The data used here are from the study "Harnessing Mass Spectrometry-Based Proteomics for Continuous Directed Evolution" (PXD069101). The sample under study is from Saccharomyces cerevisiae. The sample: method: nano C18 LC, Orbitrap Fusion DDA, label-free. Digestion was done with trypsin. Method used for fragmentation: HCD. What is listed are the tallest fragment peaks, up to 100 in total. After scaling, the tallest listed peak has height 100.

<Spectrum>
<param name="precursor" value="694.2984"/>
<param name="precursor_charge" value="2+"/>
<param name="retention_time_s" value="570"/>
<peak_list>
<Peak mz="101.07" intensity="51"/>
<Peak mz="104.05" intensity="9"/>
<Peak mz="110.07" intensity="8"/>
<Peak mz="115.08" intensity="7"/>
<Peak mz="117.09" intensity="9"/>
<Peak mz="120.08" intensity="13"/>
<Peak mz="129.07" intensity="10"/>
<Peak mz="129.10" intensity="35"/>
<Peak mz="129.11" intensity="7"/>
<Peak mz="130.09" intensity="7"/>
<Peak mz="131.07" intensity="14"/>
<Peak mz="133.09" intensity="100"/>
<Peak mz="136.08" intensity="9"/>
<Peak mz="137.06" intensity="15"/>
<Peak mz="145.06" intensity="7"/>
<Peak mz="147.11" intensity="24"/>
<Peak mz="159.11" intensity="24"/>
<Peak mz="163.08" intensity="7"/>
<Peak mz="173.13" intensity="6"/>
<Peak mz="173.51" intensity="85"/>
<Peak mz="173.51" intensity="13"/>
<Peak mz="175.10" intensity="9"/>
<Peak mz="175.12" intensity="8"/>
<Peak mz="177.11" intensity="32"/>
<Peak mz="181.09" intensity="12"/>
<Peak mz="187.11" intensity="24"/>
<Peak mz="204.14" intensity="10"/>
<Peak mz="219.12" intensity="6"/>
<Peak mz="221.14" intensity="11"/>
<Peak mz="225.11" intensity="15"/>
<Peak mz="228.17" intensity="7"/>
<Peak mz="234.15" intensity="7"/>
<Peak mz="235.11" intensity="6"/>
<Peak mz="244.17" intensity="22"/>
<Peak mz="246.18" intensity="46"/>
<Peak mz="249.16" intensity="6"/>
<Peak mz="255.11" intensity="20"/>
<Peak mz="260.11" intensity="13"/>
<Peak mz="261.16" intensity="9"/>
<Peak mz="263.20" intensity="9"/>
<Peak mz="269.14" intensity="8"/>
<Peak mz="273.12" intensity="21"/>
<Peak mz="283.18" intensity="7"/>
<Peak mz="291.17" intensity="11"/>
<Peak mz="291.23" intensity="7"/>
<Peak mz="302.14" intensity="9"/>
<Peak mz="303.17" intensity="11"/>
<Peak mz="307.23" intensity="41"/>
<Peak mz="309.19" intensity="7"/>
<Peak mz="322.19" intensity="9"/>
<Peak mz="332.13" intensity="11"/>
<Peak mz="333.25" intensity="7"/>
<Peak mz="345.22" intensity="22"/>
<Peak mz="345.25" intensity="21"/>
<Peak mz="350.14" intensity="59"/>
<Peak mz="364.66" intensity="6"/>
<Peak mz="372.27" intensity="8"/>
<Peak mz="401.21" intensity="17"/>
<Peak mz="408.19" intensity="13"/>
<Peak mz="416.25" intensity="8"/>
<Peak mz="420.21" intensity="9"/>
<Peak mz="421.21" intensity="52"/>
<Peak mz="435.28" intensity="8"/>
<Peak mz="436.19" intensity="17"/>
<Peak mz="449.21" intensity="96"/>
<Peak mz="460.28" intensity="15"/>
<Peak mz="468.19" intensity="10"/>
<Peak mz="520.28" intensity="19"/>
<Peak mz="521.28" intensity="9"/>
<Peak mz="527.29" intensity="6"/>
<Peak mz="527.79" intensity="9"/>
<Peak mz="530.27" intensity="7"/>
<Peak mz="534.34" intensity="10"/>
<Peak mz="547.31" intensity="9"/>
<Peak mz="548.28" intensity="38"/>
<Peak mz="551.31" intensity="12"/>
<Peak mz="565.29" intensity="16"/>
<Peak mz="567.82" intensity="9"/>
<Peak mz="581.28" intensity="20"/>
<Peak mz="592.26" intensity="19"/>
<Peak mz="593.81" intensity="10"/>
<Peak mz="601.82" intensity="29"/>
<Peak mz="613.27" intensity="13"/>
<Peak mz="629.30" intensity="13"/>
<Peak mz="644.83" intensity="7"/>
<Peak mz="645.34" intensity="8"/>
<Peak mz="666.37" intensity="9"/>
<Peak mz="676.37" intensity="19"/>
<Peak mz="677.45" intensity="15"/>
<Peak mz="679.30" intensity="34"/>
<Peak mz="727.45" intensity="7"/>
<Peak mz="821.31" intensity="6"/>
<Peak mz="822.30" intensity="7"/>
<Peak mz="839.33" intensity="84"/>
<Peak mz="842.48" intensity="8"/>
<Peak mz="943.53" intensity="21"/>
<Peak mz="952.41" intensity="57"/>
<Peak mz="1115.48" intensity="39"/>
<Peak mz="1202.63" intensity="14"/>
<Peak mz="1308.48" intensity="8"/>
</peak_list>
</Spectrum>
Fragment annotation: 147.11 -> y1 +K, 204.14 -> y2 +G, 291.17 -> y3 +S, 420.21 -> y4 +E, 592.26 -> y6 +GD, 679.30 -> y7 +S, 839.33 -> y8 +C[Carbamidomethyl], 952.41 -> y9 +L, 1115.48 -> y10 +Y, 145.06 -> b2 +GS, 273.12 -> b3 +Q, 436.19 -> b4 +Y, 129.10 -> y1-H2O, 130.09 -> y1-NH3, 187.11 -> y2-NH3, 821.31 -> y8-H2O, 822.30 -> y8-NH3, 613.27 -> y11-H2O++, 255.11 -> b3-H2O, 408.19 -> a4, 101.07 -> immonium Q, 136.08 -> immonium Y
Putative peptide: GSQYLC[Carbamidomethyl]SGDESGK (confidence 99%)
Chemical formula: C55H86N16O24S
Bonds covered: 10 of 12
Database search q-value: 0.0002
Protein: Actin-interacting protein 1 (AIP1, P46680)
Residues: 77-89
Taxon: Saccharomyces cerevisiae
Order taken from the database: G1-S2, G8-D9